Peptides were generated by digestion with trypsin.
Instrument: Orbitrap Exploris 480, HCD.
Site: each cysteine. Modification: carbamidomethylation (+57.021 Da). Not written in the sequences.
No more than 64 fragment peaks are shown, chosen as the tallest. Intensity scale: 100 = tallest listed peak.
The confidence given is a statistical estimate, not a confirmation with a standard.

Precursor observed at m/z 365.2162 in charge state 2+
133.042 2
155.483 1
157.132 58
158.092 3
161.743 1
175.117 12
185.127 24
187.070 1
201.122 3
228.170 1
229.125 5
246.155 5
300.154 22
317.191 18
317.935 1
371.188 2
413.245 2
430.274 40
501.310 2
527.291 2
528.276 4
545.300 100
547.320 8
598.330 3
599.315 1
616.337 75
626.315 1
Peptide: LADLAAR, probable, 95%
Modified residues: none; Elemental formula: C31H56N10O10; Theoretical neutral mass: 728.4181 Da; Error: -0.3 ppm; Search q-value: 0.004; Organism: Homo sapiens; Precursor neutral mass: 728.418 Da; Residues the ladder does not order: none
Peak identities: y1 = 175.12; y2 = 246.16; y3 = 317.19; y4 = 430.27; y5 = 545.30; y6 = 616.34; b2 = 185.13; b3 = 300.15; y1-NH3 = 158.09; y2-NH3 = 229.13; y4-NH3 = 413.25; y5-H2O = 527.29; y5-NH3 = 528.28; y6-H2O = 598.33; y6-NH3 = 599.32; a2 = 157.13; AD internal = 187.07; ADLA internal = 371.19